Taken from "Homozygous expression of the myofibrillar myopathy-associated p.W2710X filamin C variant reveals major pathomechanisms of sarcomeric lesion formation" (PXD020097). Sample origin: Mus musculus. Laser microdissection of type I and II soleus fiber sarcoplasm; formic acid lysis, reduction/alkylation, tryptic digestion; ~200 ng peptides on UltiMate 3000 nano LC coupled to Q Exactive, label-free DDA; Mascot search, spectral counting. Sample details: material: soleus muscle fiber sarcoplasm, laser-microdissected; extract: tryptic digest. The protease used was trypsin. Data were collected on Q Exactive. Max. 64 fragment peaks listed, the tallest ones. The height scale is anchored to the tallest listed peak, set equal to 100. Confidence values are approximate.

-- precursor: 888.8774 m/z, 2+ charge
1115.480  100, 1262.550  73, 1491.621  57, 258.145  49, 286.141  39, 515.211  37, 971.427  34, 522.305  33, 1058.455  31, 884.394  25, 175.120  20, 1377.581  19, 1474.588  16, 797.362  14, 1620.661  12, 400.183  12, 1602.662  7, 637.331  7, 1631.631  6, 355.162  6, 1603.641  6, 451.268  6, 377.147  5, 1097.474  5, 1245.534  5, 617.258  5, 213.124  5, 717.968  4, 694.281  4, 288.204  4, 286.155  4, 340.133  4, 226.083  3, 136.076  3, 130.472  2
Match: (cam)-VENDFGSSSC(cam)DAYLR, likely, 80%
Neutral mass: 1775.740 Da
What each peak is: [(136.08, "imm(Y)"), (175.12, "y1"), (258.15, "a2"), (286.14, "b2"), (288.20, "y2"), (377.15, "int(NDF)"), (400.18, "b3"), (451.27, "y3"), (515.21, "b4"), (522.31, "y4"), (637.33, "y5"), (797.36, "y6"), (884.39, "y7"), (971.43, "y8"), (1058.46, "y9"), (1097.47, "y10-H2O"), (1115.48, "y10"), (1245.53, "y11-NH3"), (1262.55, "y11"), (1377.58, "y12"), (1474.59, "y13-NH3"), (1491.62, "y13"), (1603.64, "y14-NH3"), (1620.66, "y14")]